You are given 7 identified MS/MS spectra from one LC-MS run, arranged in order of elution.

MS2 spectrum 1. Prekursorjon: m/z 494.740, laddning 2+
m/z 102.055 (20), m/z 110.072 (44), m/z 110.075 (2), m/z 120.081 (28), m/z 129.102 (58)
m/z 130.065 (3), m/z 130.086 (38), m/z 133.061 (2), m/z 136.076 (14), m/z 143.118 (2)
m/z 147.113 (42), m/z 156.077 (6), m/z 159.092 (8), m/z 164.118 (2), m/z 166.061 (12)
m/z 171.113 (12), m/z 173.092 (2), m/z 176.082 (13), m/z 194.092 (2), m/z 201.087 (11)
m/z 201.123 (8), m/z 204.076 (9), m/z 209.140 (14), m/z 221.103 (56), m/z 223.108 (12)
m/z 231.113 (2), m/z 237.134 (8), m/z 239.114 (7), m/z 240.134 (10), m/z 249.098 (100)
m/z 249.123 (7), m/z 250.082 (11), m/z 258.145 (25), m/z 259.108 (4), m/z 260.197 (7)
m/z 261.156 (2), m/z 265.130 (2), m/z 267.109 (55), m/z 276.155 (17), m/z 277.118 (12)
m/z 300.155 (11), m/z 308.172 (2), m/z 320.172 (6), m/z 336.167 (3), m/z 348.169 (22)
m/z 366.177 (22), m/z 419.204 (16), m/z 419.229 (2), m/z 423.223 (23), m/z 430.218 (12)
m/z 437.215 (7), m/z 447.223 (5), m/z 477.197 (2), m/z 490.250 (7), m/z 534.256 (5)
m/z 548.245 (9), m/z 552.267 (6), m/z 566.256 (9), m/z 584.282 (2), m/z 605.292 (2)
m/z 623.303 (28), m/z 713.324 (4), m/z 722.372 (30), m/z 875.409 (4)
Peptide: EHVAEFEK
Est. probability: 0.99
Other contenders: n/a
From protein: GRIP and coiled-coil domain-containing protein 2 (Gcc2, Q8CHG3); Taxon: Mus musculus; Observed mass: 987.465 Da
Annotated peaks:
147.113: y1
276.155: y2
423.223: y3
552.267: y4
623.303: y5
722.372: y6
430.218: y7 2+
267.109: b2
366.177: b3
437.215: b4
566.256: b5
713.324: b6
129.102: y1-H2O
130.086: y1-NH3
258.145: y2-H2O
534.256: y4-H2O
605.292: y5-H2O
249.098: b2-H2O
348.169: b3-H2O
419.204: b4-H2O
548.245: b5-H2O
102.055: a1
239.114: a2
143.118: internal VA-CO
171.113: internal VA
173.092: internal AE-CO
201.087: internal AE
209.140: internal HV-CO
237.134: internal HV
249.123: internal EF-CO
259.108: internal EF-H2O
277.118: internal EF
300.155: internal VAE
308.172: internal HVA
447.223: internal VAEF
477.197: internal AEFE
110.072: Imm-H
120.081: Imm-F

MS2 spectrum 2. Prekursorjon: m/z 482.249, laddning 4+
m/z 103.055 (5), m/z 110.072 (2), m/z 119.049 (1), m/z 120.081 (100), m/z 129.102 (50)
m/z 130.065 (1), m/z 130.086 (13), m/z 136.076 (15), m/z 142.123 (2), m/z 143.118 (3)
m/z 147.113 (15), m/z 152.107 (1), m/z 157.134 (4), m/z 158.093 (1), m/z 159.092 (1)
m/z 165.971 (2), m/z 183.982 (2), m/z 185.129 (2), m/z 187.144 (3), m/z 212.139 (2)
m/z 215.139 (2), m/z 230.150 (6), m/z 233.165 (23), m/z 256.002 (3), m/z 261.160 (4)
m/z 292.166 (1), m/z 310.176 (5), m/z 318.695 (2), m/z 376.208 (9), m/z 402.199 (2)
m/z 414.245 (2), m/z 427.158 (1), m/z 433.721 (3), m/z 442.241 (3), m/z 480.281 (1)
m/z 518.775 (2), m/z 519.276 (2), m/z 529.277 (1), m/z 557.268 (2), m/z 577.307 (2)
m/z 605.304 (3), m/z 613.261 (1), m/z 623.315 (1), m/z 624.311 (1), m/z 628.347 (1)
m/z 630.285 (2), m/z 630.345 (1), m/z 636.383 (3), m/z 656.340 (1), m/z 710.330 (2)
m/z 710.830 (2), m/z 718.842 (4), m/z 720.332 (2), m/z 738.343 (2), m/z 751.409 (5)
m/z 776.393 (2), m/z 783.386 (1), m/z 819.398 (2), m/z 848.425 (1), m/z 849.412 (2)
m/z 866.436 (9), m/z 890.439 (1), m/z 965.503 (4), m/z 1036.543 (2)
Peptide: FLTKGDNNAVDDRGLYK
Est. probability: 0.99
Other contenders: n/a
From protein: Signal peptidase complex catalytic subunit SEC11A (Sec11a, Q9R0P6); Taxon: Mus musculus; Observed mass: 1924.967 Da
Annotated peaks:
147.113: y1
310.176: y2
480.281: y4
636.383: y5
318.695: y5 2+
751.409: y6
376.208: y6 2+
866.436: y7
433.721: y7 2+
965.503: y8
1036.543: y9
518.775: y9 2+
718.842: y13 2+
261.160: b2
776.393: b7
890.439: b8
129.102: y1-H2O
130.086: y1-NH3
292.166: y2-H2O
848.425: y7-H2O
849.412: y7-NH3
710.330: y13-NH3 2+
233.165: a2
187.144: internal LT-CO
212.139: internal TK-H2O
215.139: internal LT
230.150: internal TK
402.199: internal TKGD
442.241: internal DRGL
120.081: Imm-F
136.076: Imm-Y
519.276: y9 2+ M+1
710.830: y13-NH3 2+ M+1

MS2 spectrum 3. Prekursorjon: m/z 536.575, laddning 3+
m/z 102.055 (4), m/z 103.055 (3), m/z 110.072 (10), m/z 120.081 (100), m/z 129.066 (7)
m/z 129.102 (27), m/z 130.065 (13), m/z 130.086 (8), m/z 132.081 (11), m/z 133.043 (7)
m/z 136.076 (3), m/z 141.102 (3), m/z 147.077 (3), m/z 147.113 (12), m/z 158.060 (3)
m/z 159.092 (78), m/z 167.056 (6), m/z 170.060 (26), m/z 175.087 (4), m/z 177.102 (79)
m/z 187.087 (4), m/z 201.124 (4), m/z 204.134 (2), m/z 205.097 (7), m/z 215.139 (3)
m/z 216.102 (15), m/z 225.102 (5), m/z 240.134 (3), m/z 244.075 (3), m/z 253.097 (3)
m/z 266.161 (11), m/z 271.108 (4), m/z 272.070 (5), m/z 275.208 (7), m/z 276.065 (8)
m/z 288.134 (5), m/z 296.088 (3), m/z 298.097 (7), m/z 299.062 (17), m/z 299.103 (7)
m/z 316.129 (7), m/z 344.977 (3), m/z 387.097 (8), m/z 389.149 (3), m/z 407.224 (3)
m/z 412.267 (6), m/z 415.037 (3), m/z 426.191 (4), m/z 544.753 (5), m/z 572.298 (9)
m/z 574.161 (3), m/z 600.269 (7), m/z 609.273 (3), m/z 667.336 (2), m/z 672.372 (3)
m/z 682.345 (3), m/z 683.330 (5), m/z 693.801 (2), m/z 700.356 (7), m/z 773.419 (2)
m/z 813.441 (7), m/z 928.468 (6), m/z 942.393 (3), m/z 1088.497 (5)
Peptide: GFWEC(cam)DIQC(cam)HKK
Est. probability: 0.99
Other contenders: n/a
From protein: Cytochrome P450 3A13 (Cyp3a13, Q64464); Taxon: Mus musculus; Observed mass: 1606.703 Da
Annotated peaks:
147.113: y1
275.208: y2
412.267: y3
572.298: y4
700.356: y5
813.441: y6
407.224: y6 2+
928.468: y7
1088.497: y8
544.753: y8 2+
609.273: y9 2+
205.097: b2
129.102: y1-H2O
130.086: y1-NH3
683.330: y5-NH3
600.269: y9-H2O 2+
693.801: y10-NH3 2+
187.087: b2-H2O
177.102: a2
266.161: internal HK
276.065: internal C(cam)D
288.134: internal WE-CO
298.097: internal C(cam)H
316.129: internal WE
389.149: internal C(cam)DI
426.191: internal C(cam)HK
102.055: Imm-E
110.072: Imm-H
120.081: Imm-F
133.043: Imm-C(cam)
159.092: Imm-W

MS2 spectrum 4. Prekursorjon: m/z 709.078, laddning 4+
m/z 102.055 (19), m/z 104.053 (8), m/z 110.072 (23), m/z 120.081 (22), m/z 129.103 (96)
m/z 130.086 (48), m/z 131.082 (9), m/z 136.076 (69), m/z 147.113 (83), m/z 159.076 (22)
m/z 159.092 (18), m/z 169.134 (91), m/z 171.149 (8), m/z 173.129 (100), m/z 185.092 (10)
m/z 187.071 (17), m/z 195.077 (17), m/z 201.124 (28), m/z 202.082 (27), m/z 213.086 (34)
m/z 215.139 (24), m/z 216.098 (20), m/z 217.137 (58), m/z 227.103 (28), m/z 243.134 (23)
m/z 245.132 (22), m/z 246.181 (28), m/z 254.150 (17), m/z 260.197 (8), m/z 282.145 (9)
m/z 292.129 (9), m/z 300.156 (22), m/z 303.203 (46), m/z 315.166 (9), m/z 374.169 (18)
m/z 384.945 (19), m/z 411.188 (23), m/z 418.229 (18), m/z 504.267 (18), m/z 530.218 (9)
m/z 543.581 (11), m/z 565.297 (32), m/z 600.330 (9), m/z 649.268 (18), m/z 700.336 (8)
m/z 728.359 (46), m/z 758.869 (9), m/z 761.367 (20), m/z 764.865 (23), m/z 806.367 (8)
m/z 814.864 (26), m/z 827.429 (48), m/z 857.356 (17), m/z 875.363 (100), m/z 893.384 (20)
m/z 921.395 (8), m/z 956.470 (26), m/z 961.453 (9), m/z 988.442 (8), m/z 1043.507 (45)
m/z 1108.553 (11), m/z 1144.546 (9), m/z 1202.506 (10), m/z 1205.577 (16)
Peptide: LMQARVMSSSNPDLTGSHC(cam)AADEEVK
Est. probability: 0.90
Other contenders: n/a
From protein: Dedicator of cytokinesis protein 8 (Dock8, Q8C147); Taxon: Mus musculus; Observed mass: 2832.283 Da
Annotated peaks:
147.113: y1
246.181: y2
504.267: y4
761.367: y7
921.395: y8
1202.506: y11
814.864: y15 2+
543.581: y15 3+
245.132: b2
600.330: b5
1205.577: b11
129.103: y1-H2O
130.086: y1-NH3
217.137: a2
102.055: Imm-E
104.053: Imm-M
110.072: Imm-H
Likely co-fragmented peptide: ASNTSEVYFDGVK (2+, m/z 708.84): b2 159.076, y3 303.203, b4 374.169, y4 418.229, y5 565.297, y6 728.359, y7 827.429, y8 956.470, y9 1043.507, y10 1144.546

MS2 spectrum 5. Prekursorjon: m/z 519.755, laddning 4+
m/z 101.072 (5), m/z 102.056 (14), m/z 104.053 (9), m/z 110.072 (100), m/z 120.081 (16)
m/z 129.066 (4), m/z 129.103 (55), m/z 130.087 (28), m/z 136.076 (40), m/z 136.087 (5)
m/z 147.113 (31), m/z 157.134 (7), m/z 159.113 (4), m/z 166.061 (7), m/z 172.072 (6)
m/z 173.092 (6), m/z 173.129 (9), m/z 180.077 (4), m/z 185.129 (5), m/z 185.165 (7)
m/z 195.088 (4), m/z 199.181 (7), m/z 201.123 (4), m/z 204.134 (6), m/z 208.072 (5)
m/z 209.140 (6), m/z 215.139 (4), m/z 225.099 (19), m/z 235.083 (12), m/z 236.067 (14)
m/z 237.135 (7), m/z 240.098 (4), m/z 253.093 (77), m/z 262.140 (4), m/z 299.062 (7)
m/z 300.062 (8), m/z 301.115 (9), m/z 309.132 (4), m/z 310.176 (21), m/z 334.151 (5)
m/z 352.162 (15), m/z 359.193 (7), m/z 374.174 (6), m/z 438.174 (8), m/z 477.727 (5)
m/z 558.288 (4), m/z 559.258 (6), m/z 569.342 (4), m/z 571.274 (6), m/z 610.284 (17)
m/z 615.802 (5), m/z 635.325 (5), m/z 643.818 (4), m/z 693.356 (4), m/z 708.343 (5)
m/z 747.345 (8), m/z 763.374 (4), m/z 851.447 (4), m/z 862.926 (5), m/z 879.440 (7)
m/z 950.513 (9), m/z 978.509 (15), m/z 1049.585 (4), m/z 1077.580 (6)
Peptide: DHVSLMDRYLVHGNEYK
Est. probability: 0.99
Other contenders: n/a
Observed mass: 2074.991 Da
Annotated peaks:
147.113: y1
310.176: y2
610.284: y5
747.345: y6
374.174: y6 2+
862.926: y14 2+
253.093: b2
352.162: b3
477.727: b8 2+
559.258: b9 2+
615.802: b10 2+
129.103: y1-H2O
130.087: y1-NH3
235.083: b2-H2O
334.151: b3-H2O
225.099: a2
172.072: internal GN
173.129: internal SL-CO
195.088: internal HG
201.123: internal SL
209.140: internal HV-CO
237.135: internal HV
301.115: internal GNE
309.132: internal HGN
438.174: internal HGNE
102.056: Imm-E
104.053: Imm-M
110.072: Imm-H
136.076: Imm-Y

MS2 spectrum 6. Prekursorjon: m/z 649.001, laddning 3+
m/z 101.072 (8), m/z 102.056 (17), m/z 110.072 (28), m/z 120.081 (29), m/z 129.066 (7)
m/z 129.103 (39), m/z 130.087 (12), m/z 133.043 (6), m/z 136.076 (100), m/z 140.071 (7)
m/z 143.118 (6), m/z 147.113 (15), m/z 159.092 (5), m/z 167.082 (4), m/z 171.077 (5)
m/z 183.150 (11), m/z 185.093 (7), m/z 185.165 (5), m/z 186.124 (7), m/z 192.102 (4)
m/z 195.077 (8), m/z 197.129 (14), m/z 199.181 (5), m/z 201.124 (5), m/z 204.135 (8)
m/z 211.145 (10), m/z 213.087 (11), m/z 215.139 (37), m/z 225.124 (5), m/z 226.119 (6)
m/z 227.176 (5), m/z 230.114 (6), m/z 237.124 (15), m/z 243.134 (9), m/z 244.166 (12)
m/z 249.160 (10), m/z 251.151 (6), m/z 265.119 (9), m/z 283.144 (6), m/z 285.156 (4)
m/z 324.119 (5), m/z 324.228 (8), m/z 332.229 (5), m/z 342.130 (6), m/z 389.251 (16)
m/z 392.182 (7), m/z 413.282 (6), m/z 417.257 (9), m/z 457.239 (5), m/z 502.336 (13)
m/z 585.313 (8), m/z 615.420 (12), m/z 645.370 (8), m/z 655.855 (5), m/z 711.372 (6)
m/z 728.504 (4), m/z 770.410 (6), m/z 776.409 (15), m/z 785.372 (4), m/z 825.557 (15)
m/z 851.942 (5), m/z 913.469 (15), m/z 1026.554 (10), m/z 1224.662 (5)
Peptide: ELYTQNGILHMLDRNK
Est. probability: 0.99
Other contenders: n/a
From protein: RNA polymerase II subunit A C-terminal domain phosphatase SSU72 (Ssu72, Q9CY97); Taxon: Mus musculus; Observed mass: 1943.981 Da
Annotated peaks:
147.113: y1
417.257: y3
645.370: y5
776.409: y6
913.469: y7
457.239: y7 2+
1026.554: y8
655.855: y11 2+
770.410: y13 2+
851.942: y14 2+
243.134: b2
129.103: y1-H2O
130.087: y1-NH3
711.372: y12-NH3 2+
225.124: b2-H2O
102.056: a1
215.139: a2
199.181: internal IL-CO
227.176: internal IL
230.114: internal TQ
237.124: internal YT-CO
251.151: internal LH
265.119: internal YT
285.156: internal NGI
101.072: Imm-Q
110.072: Imm-H
136.076: Imm-Y

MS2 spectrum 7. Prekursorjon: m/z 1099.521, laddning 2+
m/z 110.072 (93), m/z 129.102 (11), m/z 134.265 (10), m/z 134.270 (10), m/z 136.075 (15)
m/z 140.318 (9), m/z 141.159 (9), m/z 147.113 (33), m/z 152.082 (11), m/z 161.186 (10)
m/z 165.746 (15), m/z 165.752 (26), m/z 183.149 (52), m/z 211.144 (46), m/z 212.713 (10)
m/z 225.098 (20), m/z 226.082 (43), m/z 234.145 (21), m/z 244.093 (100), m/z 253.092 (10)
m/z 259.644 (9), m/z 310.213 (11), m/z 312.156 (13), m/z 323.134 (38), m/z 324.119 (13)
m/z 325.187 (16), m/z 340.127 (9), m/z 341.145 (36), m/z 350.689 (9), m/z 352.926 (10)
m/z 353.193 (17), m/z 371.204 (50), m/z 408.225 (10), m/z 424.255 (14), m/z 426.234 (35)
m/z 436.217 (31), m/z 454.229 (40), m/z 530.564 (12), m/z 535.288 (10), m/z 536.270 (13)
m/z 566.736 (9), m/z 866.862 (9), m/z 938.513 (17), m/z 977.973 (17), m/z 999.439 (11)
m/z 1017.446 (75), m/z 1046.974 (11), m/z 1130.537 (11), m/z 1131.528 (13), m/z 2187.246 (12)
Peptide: ENPLVNYTHLPTAMMDHSK
Est. probability: 0.90
Other contenders: n/a
From protein: Sulfotransferase 1B1 (Sult1b1, Q9QWG7); Taxon: Mus musculus; Observed mass: 2197.027 Da
Annotated peaks:
147.113: y1
234.145: y2
371.204: y3
1017.446: y9
1130.537: y10
977.973: y17 2+
244.093: b2
341.145: b3
454.229: b4
129.102: y1-H2O
353.193: y3-H2O
999.439: y9-H2O
226.082: b2-H2O
323.134: b3-H2O
324.119: b3-NH3
436.217: b4-H2O
535.288: b5-H2O
536.270: b5-NH3
426.234: a4
183.149: internal PL-CO
211.144: internal PL
225.098: internal HS
253.092: internal DH
310.213: internal PLV
325.187: internal NPL
340.127: internal DHS
424.255: internal NPLV
110.072: Imm-H
136.075: Imm-Y

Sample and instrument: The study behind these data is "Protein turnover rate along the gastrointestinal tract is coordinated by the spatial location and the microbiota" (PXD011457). The sample originates from Mus musculus. The sample was digested using trypsin. Spectra were acquired by HCD fragmentation.